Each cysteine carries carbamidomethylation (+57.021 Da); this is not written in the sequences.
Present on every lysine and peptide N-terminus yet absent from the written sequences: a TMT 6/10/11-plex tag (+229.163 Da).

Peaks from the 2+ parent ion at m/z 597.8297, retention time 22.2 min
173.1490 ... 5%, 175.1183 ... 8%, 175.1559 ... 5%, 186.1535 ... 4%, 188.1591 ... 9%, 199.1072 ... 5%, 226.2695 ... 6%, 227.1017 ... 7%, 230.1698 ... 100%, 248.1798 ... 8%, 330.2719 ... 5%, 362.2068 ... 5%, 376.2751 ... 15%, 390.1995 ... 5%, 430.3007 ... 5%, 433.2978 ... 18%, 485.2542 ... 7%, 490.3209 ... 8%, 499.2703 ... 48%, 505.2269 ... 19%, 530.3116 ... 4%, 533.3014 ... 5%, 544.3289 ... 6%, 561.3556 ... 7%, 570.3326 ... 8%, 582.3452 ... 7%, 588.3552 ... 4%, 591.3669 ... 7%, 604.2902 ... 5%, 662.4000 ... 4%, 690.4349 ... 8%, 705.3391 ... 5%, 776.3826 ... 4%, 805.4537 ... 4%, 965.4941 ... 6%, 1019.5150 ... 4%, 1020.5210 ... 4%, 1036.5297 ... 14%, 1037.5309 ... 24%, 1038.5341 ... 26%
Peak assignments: tag ion at 230.1698, a1 at 362.2068, y1 at 376.2751, b1 at 390.1995, y2 at 433.2978, y3 at 490.3209, b2 at 505.2269, y4 at 591.3669, b3 at 604.2902, y5 at 690.4349, b4 at 705.3391, y6 at 805.4537
Interpretation: CDVTGGK - 99%
Calculated monoisotopic mass: 1193.6480 Da
Explained intensity: 44%
Cleavages seen: 6 of 6
Source protein: Integrin beta-8 (ITGB8, P26012)
Order taken from the database: none

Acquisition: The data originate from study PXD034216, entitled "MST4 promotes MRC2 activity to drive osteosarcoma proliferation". Organism: Homo sapiens. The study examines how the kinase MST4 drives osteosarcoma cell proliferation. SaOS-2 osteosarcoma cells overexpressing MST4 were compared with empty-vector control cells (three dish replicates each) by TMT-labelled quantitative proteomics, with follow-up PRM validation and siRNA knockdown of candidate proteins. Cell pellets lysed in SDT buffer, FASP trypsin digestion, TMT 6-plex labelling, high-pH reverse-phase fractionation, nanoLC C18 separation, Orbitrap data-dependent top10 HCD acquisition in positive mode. The proteins were cleaved with trypsin. Acquisition details: instrument Orbitrap Fusion, fragmentation HCD.